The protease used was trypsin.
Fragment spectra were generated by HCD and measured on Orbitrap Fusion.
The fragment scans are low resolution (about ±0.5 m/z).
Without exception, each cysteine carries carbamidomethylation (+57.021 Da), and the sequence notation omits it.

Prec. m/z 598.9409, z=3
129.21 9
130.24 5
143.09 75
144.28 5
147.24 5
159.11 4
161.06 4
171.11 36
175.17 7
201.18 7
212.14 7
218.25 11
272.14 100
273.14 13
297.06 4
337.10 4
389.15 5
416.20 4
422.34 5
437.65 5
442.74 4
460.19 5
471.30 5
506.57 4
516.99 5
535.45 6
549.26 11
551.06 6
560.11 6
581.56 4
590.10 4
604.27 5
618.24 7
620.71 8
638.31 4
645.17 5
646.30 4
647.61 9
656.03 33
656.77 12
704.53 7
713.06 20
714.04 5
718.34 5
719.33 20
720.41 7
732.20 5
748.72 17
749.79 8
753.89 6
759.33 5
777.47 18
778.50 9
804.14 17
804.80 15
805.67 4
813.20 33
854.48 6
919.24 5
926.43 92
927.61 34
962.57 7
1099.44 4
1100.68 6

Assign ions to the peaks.
147.24 = y1+ +K, 218.25 = y2+ +A, 549.26 = y5+ +SED, 777.47 = y7+ +PM, 962.57 = y9+ +GQ, 1099.44 = y10+ +H, 656.03 = y12++ +PN, 713.06 = y13++ +N, 748.72 = y14++ +A, 813.20 = y15++ +E, 171.11 = b2+ +AV, 129.21 = y1-H2O+, 201.18 = y2-NH3+, 759.33 = y7-H2O+, 804.14 = y15-H2O++, 143.09 = a2+, 272.14 = a3+, 778.50 = y7+ isotope

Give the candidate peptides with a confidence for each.
AVEANPNHGQPMSEDAK (almost certain)

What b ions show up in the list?
b2.